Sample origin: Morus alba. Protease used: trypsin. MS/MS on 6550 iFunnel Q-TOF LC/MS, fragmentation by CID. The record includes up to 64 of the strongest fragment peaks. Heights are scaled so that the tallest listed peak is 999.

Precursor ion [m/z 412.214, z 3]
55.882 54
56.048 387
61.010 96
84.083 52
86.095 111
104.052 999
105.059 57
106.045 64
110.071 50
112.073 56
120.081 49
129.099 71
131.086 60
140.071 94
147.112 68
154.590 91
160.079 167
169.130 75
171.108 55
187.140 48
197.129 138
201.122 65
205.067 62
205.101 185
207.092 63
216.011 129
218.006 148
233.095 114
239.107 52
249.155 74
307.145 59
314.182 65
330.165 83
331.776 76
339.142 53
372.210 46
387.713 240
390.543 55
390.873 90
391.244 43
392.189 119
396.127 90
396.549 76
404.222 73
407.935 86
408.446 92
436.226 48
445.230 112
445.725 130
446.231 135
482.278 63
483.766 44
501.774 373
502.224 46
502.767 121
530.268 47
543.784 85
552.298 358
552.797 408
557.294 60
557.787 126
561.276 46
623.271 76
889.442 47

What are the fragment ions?
m/z 147.112: y1 +K
m/z 314.182: y5^2
m/z 387.713: y6^2 +F
m/z 889.442: y7 +D
m/z 445.230: y7^2
m/z 501.774: y8^2 +L
m/z 552.298: y9^2 +T
m/z 233.095: b2 +MT
m/z 436.226: y7-H2O^2
m/z 543.784: y9-NH3^2
m/z 205.101: a2
m/z 330.165: int(TLD)
m/z 86.095: immonium L/I
m/z 104.052: immonium M
m/z 110.071: immonium H
m/z 120.081: immonium F
m/z 552.797: y9^2+i

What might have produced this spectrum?
  MTLDFHTNKK: firm

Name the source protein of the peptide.
40S ribosomal protein S17-4 (L484_027227, W9S189, Morus notabilis), residues 24 to 33.

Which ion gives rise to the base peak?
m/z 104.052 is due to immonium M, that is, the immonium ion of methionine.

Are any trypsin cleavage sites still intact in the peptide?
Missed after K9; count 1.